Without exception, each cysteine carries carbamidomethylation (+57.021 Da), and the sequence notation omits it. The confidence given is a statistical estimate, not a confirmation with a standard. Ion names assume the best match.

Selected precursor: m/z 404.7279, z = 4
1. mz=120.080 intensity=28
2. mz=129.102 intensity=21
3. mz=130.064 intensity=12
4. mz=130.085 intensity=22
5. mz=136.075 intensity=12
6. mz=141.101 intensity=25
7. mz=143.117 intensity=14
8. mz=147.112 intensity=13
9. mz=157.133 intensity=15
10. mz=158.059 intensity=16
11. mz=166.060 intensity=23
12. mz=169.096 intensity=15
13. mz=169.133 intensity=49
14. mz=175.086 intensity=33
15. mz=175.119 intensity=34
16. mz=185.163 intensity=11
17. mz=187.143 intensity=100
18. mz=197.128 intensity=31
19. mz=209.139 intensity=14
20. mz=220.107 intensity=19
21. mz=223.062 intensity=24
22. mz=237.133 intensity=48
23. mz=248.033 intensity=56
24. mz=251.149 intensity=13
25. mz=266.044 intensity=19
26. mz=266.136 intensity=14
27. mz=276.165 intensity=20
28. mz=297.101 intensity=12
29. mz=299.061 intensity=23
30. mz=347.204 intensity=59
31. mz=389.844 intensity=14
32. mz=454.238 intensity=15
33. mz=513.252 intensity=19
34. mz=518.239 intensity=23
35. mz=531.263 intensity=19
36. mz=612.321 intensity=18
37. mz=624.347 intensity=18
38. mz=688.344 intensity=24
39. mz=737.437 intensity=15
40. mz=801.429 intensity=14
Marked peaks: y1 +K 147.112; y4 +HM[Oxidation]S 518.239; y6 +AV 688.344; y7 +I 801.429; y1-H2O 129.102; y1-NH3 130.085; y4-CH4SO 454.238; y6-CH4SO 624.347; b2-H2O 197.128; a2 187.143
Candidate: TLVHPAPVIAVHM[Oxidation]SK
Reliability: high, 90%
Also possible: none close
Modified residues: oxidation on M13; Error: -5.6 ppm; Intensity explained: 29%; Backbone bonds with an ion: 4 of 14; Protein: sulfate adenylyltransferase (cysNC, A0A0K2G723); Organism: Nitrospira moscoviensis; Stretches of unproven order: T1-V8, A10-V11, H12-S14

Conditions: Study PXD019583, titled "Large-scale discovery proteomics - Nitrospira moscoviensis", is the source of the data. Sample: Nitrospira moscoviensis. Conditions of this sample: run type: fraction series; strain: M-1; genome: NZ_CP011801.1; material: cells; medium: NOB mineral salts medium with nitrite; setting: membrane bioreactor, steady state; extract: soluble protein fraction, high pH reversed-phase fractionated; fraction: high pH fraction 6. The protease here was trypsin. Spectrometer: Q Exactive.